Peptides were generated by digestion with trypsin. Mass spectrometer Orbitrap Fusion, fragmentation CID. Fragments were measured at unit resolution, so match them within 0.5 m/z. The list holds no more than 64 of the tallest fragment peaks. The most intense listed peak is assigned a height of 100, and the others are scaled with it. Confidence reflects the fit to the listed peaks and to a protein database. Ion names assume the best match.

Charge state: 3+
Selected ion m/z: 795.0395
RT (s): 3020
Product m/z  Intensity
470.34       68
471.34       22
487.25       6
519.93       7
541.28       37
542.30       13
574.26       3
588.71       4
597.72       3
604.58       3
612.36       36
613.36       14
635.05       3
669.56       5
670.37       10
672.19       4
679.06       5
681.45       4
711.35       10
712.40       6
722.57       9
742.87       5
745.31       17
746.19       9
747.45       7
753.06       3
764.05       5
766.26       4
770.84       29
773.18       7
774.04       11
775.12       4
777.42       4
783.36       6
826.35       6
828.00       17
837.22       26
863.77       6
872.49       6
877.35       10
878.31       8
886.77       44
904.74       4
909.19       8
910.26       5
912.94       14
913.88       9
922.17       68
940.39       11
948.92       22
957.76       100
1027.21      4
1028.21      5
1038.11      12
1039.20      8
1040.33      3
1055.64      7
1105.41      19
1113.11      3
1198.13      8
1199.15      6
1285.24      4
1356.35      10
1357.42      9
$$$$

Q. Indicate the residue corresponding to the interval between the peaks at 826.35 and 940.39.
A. gap=114.04; residue=asparagine (N); residue mass=114.04

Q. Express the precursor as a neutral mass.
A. 2382.097 Da, i.e. (m/z − 1.00728) × 3.

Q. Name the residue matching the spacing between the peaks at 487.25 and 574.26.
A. A residue mass of 87.03, that of serine (S), matches the observed gap of 87.01.

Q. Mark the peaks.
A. y4 (470.34), y5 (541.28), y6 (612.36), y7 (711.35), y8 (826.35), y9 (940.39), y18^2+ (948.92), b2 (487.25), b3 (574.26), b6 (909.19), b7 (1038.11), b9 (1285.24), b10 (1356.35), b11^2+ (722.57), b13^2+ (837.22), b14^2+ (886.77), b15^2+ (922.17), b16^2+ (957.76), b19^2+ (1105.41), b13-18^2+ (828.00), b15-18^2+ (912.94), b14-18^2+ or y16^2+ (877.35), y4 iso1 (471.34), y5 iso1 (542.30), y6 iso1 (613.36), b6 iso1 (910.26), b7 iso1 (1039.20), b10 iso1 (1357.42)

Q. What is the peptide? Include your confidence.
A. {"(+229.16)-EQSGDYEC(+57.02)SASNDVAAPVVR": 0.99}

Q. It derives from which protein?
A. Neurotrimin (NTM, Q9P121), residues 194 to 213.